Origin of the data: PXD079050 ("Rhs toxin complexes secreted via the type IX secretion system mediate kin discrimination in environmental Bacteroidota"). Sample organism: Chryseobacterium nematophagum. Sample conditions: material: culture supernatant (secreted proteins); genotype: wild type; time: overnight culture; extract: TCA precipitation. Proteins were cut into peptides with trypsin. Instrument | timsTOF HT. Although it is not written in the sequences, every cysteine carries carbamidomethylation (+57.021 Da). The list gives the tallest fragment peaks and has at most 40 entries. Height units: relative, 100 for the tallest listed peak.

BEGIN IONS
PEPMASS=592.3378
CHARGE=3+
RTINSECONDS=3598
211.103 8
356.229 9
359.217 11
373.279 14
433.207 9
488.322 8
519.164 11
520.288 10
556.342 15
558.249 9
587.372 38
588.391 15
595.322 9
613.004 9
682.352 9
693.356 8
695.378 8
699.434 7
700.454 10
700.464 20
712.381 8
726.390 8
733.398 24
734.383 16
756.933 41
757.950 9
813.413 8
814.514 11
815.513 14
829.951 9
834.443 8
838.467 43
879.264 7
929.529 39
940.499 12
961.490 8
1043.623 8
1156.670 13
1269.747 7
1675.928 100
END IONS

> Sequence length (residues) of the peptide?
A total of 15 residues.

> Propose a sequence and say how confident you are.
{"VYDKLNIDNIVDLLK": "99%"}

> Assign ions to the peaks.
internal KLN (356.23); y_3 (373.28); y_5 (587.37); b_12-17^2+ (693.36); y_12^2+ (699.43); y_6 (700.46); b_6 (733.40); y_13^2+ (756.93); y_7 (814.51); y_14-17^2+ (829.95); y_14^2+ (838.47); y_8 (929.53); b_8 (961.49); y_10 (1156.67); y_11 (1269.75); y_14 (1675.93)

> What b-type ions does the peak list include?
b6 and b8.

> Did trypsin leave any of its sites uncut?
It contains 1, located after K4.

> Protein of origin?
DNA-binding response regulator (D1631_09445, A0A3M7THJ9), residues 184 to 198; number of other genes with the same peptide: 1.

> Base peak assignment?
m/z 1675.928 is due to y_14, that is, the last 14 residues (YDKLNIDNIVDLLK), charge 1+.